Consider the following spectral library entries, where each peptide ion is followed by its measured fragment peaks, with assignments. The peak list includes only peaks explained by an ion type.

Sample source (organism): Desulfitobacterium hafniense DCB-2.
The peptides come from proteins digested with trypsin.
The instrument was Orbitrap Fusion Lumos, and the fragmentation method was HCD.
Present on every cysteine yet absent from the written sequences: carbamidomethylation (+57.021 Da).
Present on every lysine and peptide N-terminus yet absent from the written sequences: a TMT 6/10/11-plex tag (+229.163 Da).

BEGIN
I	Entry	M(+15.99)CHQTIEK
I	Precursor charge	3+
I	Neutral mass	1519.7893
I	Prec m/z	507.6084
m/z;I(rel);assignment
101.072;16;Q immonium
110.072;33;H immonium
230.172;34;whole tag
337.654;8;b3++
376.279;51;y1
377.209;8;b1
401.684;16;b4++
415.256;6;y5-H2O++
443.203;9;b5-H2O++
452.208;6;b5++
473.242;39;b2-CH4SO
487.312;17;y2-H2O
505.322;100;y2
509.246;6;a2
537.241;14;b2
610.302;46;b3-CH4SO
618.407;56;y3
646.305;11;a3
674.300;26;b3
701.445;7;y4-H2O
719.455;63;y4
738.361;4;b4-CH4SO
829.503;4;y5-H2O
830.489;15;y5-NH3
847.515;9;y5
END
Estimated confidence: very strong, 99%

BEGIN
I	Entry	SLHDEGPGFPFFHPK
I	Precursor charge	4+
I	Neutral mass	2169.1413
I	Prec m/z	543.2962
m/z;I(rel);assignment
110.072;52;H immonium
120.082;18;F immonium
155.082;6;int GP
212.104;4;int GPG
217.135;10;int FP-CO
230.172;15;whole tag
235.120;2;int HP
237.170;3;y2++
245.130;10;int FP
253.095;2;int HD
257.141;4;int FH-CO
284.178;13;b3++
285.137;4;int FH
289.209;2;a1
302.100;2;int DEG
302.152;3;int PGF
305.700;8;y3++
317.205;13;b1
341.692;23;b4++
376.279;18;y1
392.199;4;int FPF
402.295;8;a2
406.214;7;b5++
412.279;2;b2-H2O
425.720;3;b6-H2O++
430.290;36;b2
434.725;15;b6++
473.332;100;y2
483.252;5;b7++
501.296;8;y6++
502.758;5;b8-H2O++
511.763;32;b8++
529.260;3;int PFFH
539.355;4;a3
567.350;8;b3
576.292;2;b9-H2O++
585.297;14;b9++
592.381;2;y3-H2O
610.392;8;y3
651.868;2;y9++
682.378;12;b4
757.462;4;y4
783.426;2;a5
811.421;7;b5
868.443;9;b6
904.531;2;y5
1001.583;7;y6
1022.518;3;b8
1141.592;3;a9
1169.586;5;b9
END
Estimated confidence: very strong, 99%

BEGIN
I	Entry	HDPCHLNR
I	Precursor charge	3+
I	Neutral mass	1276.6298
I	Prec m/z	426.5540
m/z;I(rel);assignment
110.072;43;H immonium
112.088;3;R-NH3 immonium
133.044;6;C(cam) immonium
158.093;4;y1-NH3
175.120;22;y1
184.119;12;b1++
223.157;10;int HL-CO
228.136;2;int LN
230.097;10;int PC-CO
230.172;30;whole tag
241.633;11;b2++
251.152;13;int HL
258.092;5;int PC
270.104;2;int CH-CO
270.158;11;y4++
272.137;11;y2-NH3
289.164;16;y2
290.160;2;b3++
298.099;14;int CH
339.237;10;a1
341.660;2;y5-NH3++
350.174;4;y5++
367.232;28;b1
385.222;5;y3-NH3
395.152;3;int PCH
398.700;4;y6++
402.249;38;y3
411.184;5;int CHL
482.259;100;b2
522.282;7;y4-NH3
539.308;41;y4
579.313;3;b3
682.313;5;y5-NH3
699.339;27;y5
711.348;8;a4
739.344;6;b4
796.392;12;y6
END
Estimated confidence: very strong, 99%